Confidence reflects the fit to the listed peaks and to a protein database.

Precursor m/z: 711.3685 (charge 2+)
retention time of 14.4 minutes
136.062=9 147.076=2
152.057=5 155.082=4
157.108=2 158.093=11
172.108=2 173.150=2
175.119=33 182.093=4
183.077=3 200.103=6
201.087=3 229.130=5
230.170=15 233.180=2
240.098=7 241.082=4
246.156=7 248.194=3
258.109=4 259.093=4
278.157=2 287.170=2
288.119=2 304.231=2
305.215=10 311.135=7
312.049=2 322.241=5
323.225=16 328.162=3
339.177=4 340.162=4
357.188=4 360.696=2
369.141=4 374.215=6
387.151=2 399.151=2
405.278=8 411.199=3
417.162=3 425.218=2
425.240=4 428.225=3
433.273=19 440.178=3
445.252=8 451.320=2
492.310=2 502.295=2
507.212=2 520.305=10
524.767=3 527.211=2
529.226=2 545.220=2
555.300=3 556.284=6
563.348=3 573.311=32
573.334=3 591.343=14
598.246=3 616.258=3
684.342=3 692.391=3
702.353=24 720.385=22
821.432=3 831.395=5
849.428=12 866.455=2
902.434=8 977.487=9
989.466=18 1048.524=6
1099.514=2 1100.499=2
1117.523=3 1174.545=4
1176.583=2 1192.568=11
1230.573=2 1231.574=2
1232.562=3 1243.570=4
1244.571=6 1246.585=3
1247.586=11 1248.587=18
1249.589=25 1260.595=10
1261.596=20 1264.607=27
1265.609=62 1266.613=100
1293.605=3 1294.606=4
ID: [TMTpro]-AEQSQ[Deamidated]QAQAR (confidence 65%); alternatively [TMTpro]-AEQSQ[Deamidated]QQAAR (confidence 10%); alternatively another sequence or form (confidence 25%)
Neutral mass: 1420.722 Da
Fragment ions (top candidate): y1-H2O at 157.11; y1-NH3 at 158.09; y1 at 175.12; y2-NH3 at 229.13; y2 at 246.16; cleaved tag at 305.22; QAQ internal at 328.16; y3-NH3 at 357.19; y3 at 374.22; y4-NH3 at 428.23; y4 at 445.25; y5-NH3 at 556.28; y5 at 573.31; a4 at 692.39; y6 at 702.35; b4 at 720.39; a5 at 821.43; b5 at 849.43; b6 at 977.49; b7 at 1048.52; b8 at 1176.58

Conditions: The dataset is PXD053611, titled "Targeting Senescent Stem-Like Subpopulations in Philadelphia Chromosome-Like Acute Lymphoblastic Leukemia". The sample derives from Mus musculus. Proteolysis: trypsin. Mass spectrometer: Q Exactive HF. Fragmentation method: HCD.